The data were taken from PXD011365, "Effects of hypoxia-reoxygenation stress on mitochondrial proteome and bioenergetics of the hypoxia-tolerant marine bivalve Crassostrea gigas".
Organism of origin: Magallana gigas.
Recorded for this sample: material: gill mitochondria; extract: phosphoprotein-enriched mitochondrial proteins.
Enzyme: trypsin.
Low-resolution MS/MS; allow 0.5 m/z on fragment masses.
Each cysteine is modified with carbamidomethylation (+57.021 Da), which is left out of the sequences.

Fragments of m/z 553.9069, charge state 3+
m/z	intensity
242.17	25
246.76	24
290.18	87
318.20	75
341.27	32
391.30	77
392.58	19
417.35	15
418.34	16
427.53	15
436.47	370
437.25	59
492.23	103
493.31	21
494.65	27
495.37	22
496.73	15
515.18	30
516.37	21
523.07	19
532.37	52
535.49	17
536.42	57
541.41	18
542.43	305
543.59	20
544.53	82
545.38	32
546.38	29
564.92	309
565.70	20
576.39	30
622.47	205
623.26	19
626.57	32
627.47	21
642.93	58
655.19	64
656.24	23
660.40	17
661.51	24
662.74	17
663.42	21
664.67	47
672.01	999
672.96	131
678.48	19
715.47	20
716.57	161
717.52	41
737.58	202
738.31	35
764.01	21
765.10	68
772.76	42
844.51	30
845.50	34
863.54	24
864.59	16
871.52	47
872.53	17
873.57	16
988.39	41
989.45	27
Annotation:
672.01: y11^2+
564.92: y9^2+
622.47: y10^2+
737.58: y12^2+
492.23: y4
290.18: a2
391.30: y3
318.20: b2
532.37: b4
493.31: y4 iso1
Ranking:
* WMVDSRDDYTSER (0.99)
Modifications: none; Formula: C69H102N20O26S; Theoretical neutral mass: 1658.6995 Da; Error: -0.4 ppm; Backbone bonds with an ion: 6 of 12; Measured neutral mass: 1658.699 Da; Residues whose order the peaks leave open: S5-Y9, S11-R13